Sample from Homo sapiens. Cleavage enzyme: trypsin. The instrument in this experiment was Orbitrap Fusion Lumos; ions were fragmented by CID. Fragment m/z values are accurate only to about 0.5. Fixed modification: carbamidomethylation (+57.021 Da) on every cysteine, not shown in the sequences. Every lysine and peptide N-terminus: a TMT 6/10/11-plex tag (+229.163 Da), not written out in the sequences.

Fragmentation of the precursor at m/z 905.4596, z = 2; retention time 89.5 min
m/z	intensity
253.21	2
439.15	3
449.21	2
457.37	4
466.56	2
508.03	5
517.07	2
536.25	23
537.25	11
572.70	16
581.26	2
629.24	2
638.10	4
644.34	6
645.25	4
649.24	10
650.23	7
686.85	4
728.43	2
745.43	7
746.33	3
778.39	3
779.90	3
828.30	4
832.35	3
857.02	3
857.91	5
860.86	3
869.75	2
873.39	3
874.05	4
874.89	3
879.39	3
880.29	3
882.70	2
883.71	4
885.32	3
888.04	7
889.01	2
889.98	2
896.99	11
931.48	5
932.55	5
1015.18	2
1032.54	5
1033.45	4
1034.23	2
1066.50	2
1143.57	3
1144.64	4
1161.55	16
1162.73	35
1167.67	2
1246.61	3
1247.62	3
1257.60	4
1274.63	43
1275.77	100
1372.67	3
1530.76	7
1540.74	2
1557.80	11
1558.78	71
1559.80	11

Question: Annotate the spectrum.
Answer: 253.21 y2 | 439.15 y3 | 536.25 y4 | 537.25 y4 13C | 644.34 b5 | 649.24 y5 | 728.43 b6-NH3 | 745.43 b6 | 746.33 b6 13C | 778.39 y6 | 879.39 y7 | 931.48 b7 | 1032.54 b8 | 1143.57 b9-H2O | 1144.64 b9-NH3 | 1161.55 b9 | 1246.61 a10 | 1257.60 b10-NH3 | 1274.63 b10 | 1540.74 b12-NH3 | 1557.80 b12

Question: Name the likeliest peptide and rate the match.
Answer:
#1 SGAQATWTELPWPH (prob. 99%)

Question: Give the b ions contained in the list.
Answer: b5, b6, b7, b8, b9, b10 and b12.

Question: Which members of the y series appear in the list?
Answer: y2, y3, y4, y5, y6 and y7.

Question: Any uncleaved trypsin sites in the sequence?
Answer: None were missed.